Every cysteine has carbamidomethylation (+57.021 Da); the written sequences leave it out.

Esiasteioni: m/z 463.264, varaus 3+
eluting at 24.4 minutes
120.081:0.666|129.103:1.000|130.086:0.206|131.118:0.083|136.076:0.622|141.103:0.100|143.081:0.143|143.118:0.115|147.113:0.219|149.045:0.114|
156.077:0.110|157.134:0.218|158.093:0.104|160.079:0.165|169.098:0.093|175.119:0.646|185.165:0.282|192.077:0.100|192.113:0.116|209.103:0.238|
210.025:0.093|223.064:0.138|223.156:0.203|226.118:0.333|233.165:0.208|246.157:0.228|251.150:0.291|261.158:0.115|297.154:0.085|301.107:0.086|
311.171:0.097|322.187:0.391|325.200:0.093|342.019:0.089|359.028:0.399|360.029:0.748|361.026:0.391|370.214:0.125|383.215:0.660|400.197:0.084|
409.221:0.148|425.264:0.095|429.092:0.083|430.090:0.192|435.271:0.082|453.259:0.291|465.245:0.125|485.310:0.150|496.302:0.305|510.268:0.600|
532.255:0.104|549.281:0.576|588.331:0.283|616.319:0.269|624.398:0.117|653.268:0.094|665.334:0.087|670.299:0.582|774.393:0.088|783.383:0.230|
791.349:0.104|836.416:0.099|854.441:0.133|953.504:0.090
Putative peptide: LAHLVDDKIHAR
Confidence in the match: near certain, 99%
Formula: C61H102N20O17; Calculated mass: 1386.7732 Da; Matched intensity: 22%
Assignments:
- 157.134: a2
- 158.093: y1-NH3
- 175.119: y1
- 192.113: y3++
- 246.157: y2
- 322.187: b3
- 370.214: y6++
- 383.215: y3
- 435.271: b4
- 465.245: int(HLVD)
- 496.302: y4
- 624.398: y5
- 854.441: y7
- 953.504: y8

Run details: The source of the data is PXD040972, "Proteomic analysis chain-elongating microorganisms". Sample details: organism: Clostridium kluyveri-dominated enrichment culture; material: cell pellet; medium: mineral medium. Digest: trypsin. The spectra come from Q Exactive, and fragmentation was by HCD.